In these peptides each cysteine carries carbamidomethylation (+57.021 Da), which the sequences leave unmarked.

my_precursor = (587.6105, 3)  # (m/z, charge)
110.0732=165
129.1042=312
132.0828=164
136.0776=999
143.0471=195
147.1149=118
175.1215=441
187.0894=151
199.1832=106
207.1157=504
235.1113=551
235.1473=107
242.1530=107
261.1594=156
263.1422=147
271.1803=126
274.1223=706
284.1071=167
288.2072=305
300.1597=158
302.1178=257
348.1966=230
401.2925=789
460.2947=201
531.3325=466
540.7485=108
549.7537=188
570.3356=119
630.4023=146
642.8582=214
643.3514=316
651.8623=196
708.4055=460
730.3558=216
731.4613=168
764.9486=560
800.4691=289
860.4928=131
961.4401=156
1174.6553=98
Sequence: DWYVVHTYSGYENK
Confidence in the match: very likely, 90%
Elemental formula: C82H109N19O25 | Monoisotopic mass: 1759.7842 Da | Precursor error: +14.4 ppm | From protein: Transcription termination/antitermination protein NusG (nusG, A0A1D2L4X2) | Residues: 4-17 | Taxon: Brochothrix thermosphacta | Measured neutral mass: 1759.810 Da
Assigned peaks: y1 +K at 147.1149 | y2 +N at 261.1594 | y8 at 961.4401 | y9^2 +H at 549.7537 | y12^2 +YVV at 730.3558 | b2 +DW at 302.1178 | y1-H2O at 129.1042 | y3-NH3^2 at 187.0894 | y9-H2O^2 at 540.7485 | b2-H2O at 284.1071 | a2 at 274.1223 | Imm-H at 110.0732 | Imm-Y at 136.0776

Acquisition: Recorded for this sample: material: bacterial cells; medium: meat simulation medium; time: exponential growth phase. Proteins were digested with trypsin. Instrument: Q Exactive HF-X, HCD.